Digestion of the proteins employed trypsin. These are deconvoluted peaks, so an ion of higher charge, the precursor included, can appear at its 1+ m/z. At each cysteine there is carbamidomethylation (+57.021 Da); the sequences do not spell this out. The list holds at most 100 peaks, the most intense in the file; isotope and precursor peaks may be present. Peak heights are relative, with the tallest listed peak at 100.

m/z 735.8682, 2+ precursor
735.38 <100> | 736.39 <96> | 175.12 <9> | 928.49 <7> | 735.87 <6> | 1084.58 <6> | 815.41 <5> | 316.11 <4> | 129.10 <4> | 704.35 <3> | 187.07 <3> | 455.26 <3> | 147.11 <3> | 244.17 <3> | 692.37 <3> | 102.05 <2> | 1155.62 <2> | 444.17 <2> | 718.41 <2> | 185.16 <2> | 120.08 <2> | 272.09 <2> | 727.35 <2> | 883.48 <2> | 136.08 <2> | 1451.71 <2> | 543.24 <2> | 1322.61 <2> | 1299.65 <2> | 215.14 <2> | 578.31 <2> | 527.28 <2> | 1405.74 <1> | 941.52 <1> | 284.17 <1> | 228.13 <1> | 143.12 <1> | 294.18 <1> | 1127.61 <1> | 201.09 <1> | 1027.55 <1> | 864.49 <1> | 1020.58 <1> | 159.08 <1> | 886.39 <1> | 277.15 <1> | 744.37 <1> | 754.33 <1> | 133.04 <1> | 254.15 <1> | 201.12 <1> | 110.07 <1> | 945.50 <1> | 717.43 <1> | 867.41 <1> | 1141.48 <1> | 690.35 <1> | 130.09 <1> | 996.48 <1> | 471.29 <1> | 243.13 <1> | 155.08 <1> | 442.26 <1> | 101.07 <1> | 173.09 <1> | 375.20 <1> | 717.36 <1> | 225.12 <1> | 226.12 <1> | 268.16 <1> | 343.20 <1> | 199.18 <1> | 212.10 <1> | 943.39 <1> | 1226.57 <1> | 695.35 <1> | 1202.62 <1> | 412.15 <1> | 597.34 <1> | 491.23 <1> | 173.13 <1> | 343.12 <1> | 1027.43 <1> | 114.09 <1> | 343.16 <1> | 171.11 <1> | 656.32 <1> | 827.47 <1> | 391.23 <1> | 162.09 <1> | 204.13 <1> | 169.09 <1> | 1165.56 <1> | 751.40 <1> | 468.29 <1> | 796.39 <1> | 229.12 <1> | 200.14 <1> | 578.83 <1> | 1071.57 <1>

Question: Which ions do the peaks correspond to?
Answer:
- immonium E, 102.05
- immonium H, 110.07
- y1-H2O, 129.10
- y1-NH3, 130.09
- y1, 147.11
- a2, 159.08
- b2, 187.07
- int(AGV), 228.13
- y2, 284.17
- b3, 316.11
- b5, 444.17
- y4, 468.29
- b6, 543.24
- y11++, 578.31
- y5, 597.34
- b7, 656.32
- precursor-NH3++, 727.35
- precursor++, 735.87
- y6, 744.37
- y7, 815.41
- y8-CH4SO, 864.49
- y8, 928.49
- y10-CH4SO, 1020.58
- y9, 1027.55
- y10, 1084.58
- y11, 1155.62

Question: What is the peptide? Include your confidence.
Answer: DAEAGVLAM(+15.99)EALHK (confident, 99%)